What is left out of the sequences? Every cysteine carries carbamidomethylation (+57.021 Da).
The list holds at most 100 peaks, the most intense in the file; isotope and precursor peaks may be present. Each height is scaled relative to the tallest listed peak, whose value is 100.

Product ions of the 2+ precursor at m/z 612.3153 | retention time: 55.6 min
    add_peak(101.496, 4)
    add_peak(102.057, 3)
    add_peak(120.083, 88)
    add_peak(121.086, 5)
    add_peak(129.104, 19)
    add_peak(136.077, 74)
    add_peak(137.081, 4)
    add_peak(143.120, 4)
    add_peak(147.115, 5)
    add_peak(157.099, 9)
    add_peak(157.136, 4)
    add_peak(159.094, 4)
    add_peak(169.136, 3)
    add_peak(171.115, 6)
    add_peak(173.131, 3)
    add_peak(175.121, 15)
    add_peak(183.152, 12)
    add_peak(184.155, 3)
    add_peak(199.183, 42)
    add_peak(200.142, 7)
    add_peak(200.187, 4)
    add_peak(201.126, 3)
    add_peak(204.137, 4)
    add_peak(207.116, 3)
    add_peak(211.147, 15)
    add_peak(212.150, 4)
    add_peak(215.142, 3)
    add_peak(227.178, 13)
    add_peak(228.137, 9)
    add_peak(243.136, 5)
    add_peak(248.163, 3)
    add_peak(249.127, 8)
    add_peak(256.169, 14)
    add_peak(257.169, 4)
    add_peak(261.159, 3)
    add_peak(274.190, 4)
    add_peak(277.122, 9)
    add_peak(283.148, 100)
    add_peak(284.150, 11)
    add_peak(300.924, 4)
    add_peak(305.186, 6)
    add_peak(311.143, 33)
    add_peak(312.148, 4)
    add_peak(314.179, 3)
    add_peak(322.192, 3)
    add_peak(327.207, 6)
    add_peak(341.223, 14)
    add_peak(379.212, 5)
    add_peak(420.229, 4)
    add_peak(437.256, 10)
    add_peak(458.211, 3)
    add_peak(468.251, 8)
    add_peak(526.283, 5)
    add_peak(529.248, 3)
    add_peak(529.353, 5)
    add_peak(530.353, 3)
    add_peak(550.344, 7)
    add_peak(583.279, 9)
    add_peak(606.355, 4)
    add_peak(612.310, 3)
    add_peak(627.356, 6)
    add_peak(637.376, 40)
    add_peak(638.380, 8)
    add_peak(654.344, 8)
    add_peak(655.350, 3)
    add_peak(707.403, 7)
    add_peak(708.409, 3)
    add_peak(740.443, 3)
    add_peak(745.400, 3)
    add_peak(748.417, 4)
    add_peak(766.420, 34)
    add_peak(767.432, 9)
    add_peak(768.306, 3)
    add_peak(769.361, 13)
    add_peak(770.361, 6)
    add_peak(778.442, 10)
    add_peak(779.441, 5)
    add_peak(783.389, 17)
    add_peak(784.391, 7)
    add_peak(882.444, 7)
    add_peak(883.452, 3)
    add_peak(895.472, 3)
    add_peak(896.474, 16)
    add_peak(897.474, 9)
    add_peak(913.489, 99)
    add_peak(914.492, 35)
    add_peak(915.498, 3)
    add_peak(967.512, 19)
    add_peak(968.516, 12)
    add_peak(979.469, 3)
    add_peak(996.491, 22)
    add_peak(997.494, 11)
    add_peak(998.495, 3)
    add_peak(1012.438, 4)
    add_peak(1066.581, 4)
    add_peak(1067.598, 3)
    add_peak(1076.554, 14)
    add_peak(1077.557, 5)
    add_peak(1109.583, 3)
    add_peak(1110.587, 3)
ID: FYFESLYVR, almost certain
Formula: C61H82N12O15
Monoisotopic mass: 1222.6023 Da
Precursor mass error: +11.3 ppm
Measured neutral mass: 1222.616 Da
Order not shown by the fragments: none
Labelled peaks: 102.057 [imm E] | 120.083 [imm F] | 121.086 [imm F iso1] | 136.077 [imm Y] | 137.081 [imm Y iso1] | 173.131 [SL-CO internal] | 175.121 [y1] | 201.126 [SL internal] | 249.127 [FE-CO internal] | 274.190 [y2] | 277.122 [FE internal] | 283.148 [a2] | 284.150 [a2 iso1] | 311.143 [b2] | 312.148 [b2 iso1] | 420.229 [y3-NH3] | 437.256 [y3] | 458.211 [b3] | 550.344 [y4] | 637.376 [y5] | 638.380 [y5 iso1] | 766.420 [y6] | 769.361 [b6-H2O] | 770.361 [b6-H2O iso1] | 895.472 [y7-H2O] | 913.489 [y7] | 914.492 [y7 iso1] | 915.498 [y7 iso2] | 1076.554 [y8] | 1077.557 [y8 iso1]
Further peaks fit a co-eluting peptide: GVVALEQFGFR (2+), giving 157.099 [b2] | 256.169 [b3] | 322.192 [y2] | 327.207 [b4] | 379.212 [y3] | 526.283 [y4] | 654.344 [y5] | 783.389 [y6] | 896.474 [y7] | 967.512 [y8] | 1066.581 [y9]

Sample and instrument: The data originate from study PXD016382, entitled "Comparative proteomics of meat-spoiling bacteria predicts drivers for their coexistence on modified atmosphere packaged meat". Sample details: material: bacterial cells; medium: meat simulation medium; time: exponential growth phase. Digestion: trypsin. MS2 spectra: HCD, acquired on Q Exactive HF-X.